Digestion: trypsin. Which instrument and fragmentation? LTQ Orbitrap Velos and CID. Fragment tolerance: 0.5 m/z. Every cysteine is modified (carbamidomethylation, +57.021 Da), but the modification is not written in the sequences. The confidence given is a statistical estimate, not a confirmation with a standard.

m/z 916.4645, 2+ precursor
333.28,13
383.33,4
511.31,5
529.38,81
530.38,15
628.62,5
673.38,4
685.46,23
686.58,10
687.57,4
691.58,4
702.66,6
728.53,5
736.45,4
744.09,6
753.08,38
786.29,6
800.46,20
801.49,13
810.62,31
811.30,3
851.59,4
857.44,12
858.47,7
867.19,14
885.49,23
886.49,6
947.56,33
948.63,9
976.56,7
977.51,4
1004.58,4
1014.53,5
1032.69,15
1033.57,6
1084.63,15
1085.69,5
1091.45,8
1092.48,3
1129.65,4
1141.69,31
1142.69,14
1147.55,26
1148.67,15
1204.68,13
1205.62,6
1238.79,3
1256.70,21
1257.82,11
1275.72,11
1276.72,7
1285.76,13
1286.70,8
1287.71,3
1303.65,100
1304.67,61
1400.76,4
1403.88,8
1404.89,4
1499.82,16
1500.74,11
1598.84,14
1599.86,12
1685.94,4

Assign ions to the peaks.
333.28 [y(3)+]; 511.31 [y(5)-H2O+]; 529.38 [y(5)+]; 530.38 [y(5)+ 13C]; 673.38 [b(6)-H2O+]; 685.46 [y(7)+]; 686.58 [y(7)+ 13C]; 691.58 [b(6)+]; 744.09 [y(14)-H2O++]; 753.08 [y(14)++]; 800.46 [y(8)+]; 801.49 [y(8)+ 13C]; 810.62 [y(15)++]; 857.44 [a(8)+]; 867.19 [y(16)++]; 885.49 [b(8)+]; 886.49 [b(8)+ 13C]; 947.56 [y(9)+]; 948.63 [y(9)+ 13C]; 1004.58 [a(9)+]; 1014.53 [b(9)-H2O+]; 1032.69 [b(9)+]; 1033.57 [b(9)+ 13C]; 1084.63 [y(10)+]; 1085.69 [y(10)+ 13C]; 1129.65 [b(10)-H2O+]; 1141.69 [y(11)+]; 1142.69 [y(11)+ 13C]; 1147.55 [b(10)+]; 1148.67 [b(10)+ 13C]; 1204.68 [b(11)+]; 1205.62 [b(11)+ 13C]; 1238.79 [y(12)-H2O+]; 1256.70 [y(12)+]; 1257.82 [y(12)+ 13C]; 1275.72 [a(12)+]; 1285.76 [b(12)-H2O+]; 1286.70 [b(12)-H2O+ 13C]; 1303.65 [b(12)+]; 1304.67 [b(12)+ 13C]; 1400.76 [b(13)+]; 1403.88 [y(13)+]; 1404.89 [y(13)+ 13C]; 1499.82 [b(14)+]; 1500.74 [b(14)+ 13C]; 1598.84 [b(15)+]; 1599.86 [b(15)+ 13C]; 1685.94 [b(16)+]

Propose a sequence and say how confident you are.
VLDTFDGHFDGVPVVSK (confidence 99%)

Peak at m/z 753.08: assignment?
mz=753.08; ion=y(14)++; description=the last 14 residues (TFDGHFDGVPVVSK), charge 2+